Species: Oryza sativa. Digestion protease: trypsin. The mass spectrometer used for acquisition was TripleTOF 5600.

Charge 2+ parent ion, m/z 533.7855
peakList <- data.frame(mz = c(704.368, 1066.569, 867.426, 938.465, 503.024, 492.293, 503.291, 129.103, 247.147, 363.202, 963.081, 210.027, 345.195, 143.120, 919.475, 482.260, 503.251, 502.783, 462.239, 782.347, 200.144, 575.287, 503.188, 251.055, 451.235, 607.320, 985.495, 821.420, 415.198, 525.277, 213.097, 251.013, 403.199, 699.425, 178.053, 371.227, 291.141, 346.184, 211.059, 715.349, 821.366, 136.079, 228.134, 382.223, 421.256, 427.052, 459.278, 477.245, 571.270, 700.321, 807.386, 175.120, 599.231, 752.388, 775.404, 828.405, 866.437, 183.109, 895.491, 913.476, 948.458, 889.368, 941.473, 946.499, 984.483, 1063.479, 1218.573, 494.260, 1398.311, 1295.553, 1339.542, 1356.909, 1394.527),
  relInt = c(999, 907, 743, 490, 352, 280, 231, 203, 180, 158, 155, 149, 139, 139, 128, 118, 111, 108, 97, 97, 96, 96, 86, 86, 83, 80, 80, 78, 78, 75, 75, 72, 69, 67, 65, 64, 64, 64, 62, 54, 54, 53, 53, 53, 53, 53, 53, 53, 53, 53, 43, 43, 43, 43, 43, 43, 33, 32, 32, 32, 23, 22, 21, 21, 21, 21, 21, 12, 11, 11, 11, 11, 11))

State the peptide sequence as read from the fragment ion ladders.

The precursor at m/z 533.7855 with charge 2+ has a neutral mass of 1065.556 Da.

Reading from the C-terminal end, the y series starts at water plus a proton (19.018):
y1 175.120: +156.102 = R
y3 421.256: +246.136 = a gap, perhaps F + V
y4 492.293: +71.037 = A
y5 607.320: +115.027 = D
y6 704.368: +97.048 = P
y7 867.426: +163.058 = Y
y8 938.465: +71.039 = A
Last y ion to MH+: 128.10 = K

The b ions, taken from the N-terminus, build up from a proton (1.007):
b(n) 363.202: +362.195 = a gap, not read here
b(n) 575.287: +212.085 = a gap, perhaps D + P

The steps fix KAYPDA[246.136 Da]R, where a mass stands for residues that they leave open.

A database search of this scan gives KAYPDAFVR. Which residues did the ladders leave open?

246.136: FV, 246.137 by calculation
Peptide mass: 1065.561 Da (calculated).

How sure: 99%
Annotation: imm Y 136.08; y1 175.12; b2-NH3 183.11; b3-H2O 345.20; b3 363.20; y3 421.26; y4 492.29; prec-NH3^2 525.28; b5 575.29; y5 607.32; y6 704.37; y7 867.43; y8 938.47; prec 1066.57